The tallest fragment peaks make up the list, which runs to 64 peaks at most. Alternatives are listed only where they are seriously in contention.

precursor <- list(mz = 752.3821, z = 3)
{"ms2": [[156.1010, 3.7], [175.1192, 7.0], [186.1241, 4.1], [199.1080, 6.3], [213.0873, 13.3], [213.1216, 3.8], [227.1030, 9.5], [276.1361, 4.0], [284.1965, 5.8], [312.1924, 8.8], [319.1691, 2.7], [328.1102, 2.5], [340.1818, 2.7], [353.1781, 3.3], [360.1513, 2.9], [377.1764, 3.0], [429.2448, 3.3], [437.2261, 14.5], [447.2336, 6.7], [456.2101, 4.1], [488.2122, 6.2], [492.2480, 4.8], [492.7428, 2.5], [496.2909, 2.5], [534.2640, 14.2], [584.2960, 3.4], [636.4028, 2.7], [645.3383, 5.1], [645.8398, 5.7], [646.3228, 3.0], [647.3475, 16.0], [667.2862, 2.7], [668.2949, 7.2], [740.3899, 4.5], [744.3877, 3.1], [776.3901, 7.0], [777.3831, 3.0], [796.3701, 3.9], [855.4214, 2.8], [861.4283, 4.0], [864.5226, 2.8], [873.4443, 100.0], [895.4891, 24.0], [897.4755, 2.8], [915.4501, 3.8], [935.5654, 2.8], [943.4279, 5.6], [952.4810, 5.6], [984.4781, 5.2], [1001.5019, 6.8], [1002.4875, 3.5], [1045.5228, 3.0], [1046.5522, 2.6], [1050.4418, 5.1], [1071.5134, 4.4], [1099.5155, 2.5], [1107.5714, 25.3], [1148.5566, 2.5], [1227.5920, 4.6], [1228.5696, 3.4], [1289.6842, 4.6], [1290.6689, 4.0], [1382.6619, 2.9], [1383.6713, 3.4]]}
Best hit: no peptide assigned

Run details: organism=Homo sapiens. Proteins were proteolysed with trypsin. How were the spectra acquired? On Q Exactive HF, using HCD.